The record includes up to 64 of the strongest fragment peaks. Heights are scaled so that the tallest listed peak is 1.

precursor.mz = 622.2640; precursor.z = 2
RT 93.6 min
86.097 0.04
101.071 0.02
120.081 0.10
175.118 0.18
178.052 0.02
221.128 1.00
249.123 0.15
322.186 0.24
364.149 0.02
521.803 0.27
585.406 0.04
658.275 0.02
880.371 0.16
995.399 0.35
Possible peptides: {"TFDGSDPSDFR": 0.90}
PTMs: none; Precursor mass error: -1.5 ppm; Explained intensity: 84%; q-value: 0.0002; Observed mass: 1242.513 Da; Order taken from the database: T1-F2, G4-D9
Interpreted peaks: y1 175.118, y2 322.186, y8 880.371, y9 995.399, b2 249.123, b3 364.149, a2 221.128, Imm-F 120.081

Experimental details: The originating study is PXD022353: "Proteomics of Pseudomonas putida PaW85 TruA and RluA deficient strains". Biological source: Pseudomonas putida KT2440. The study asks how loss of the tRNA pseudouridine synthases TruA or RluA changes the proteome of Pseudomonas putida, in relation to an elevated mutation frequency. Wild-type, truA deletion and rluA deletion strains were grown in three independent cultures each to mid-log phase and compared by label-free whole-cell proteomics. Experimental condition: strain: PaW85 (KT2440 isogenic); material: whole cells; genotype: truA deletion; medium: M9 glucose + casamino acids; time: mid-log phase. Cleavage enzyme: trypsin. Data acquired on LTQ Orbitrap XL.